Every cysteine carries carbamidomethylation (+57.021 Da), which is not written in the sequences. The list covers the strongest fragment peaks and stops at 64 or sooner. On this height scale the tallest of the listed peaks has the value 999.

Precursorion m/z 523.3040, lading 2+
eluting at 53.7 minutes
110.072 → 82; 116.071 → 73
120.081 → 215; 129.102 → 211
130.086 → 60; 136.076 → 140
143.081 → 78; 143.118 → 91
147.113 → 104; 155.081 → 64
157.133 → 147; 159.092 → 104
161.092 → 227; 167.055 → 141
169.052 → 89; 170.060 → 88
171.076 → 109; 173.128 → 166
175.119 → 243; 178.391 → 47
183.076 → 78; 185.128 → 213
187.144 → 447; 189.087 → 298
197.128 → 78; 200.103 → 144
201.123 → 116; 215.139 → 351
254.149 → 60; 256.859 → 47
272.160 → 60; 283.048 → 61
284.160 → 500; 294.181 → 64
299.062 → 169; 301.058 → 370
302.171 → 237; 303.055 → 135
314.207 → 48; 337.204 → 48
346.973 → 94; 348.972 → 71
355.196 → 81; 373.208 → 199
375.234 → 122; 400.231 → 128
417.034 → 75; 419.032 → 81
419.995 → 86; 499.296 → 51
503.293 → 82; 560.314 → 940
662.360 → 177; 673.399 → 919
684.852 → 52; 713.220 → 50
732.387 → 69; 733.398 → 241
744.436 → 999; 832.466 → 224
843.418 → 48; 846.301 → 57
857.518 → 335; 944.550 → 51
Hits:
1) TSLALGQSLR | 0.99
Modified residues: none; Elemental formula: C44H80N14O15; Theoretical neutral mass: 1044.5928 Da; Backbone bonds with an ion: 8 of 9; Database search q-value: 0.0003; Measured neutral mass: 1044.593 Da; Order not shown by the fragments: S8-L9
Peak assignments: internal-LA-CO = 157.133, a2 = 161.092, b2-H2O = 171.076, internal-SL-CO = 173.128, y1 = 175.119, internal-LA = 185.128, b2 = 189.087, internal-SL = 201.123, internal-SLA-H2O = 254.149, internal-SLA = 272.160, b3-H2O = 284.160, b3 = 302.171, y6^2 = 337.204, b4-H2O = 355.196, b4 = 373.208, y3 = 375.234, y4 = 503.293, y5 = 560.314, y6 = 673.399, y7 = 744.436, y8 = 857.518, y9 = 944.550

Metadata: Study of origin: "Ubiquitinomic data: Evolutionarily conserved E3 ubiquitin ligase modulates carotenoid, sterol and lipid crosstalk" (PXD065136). The specimen is from Phaffia rhodozyma. Experimental condition: strain: CBS 6938; material: cells; time: 12 h culture; extract: K-ε-GG ubiquitin remnant peptide enrichment. The protease here was trypsin. These are HCD spectra acquired on Q Exactive HF-X.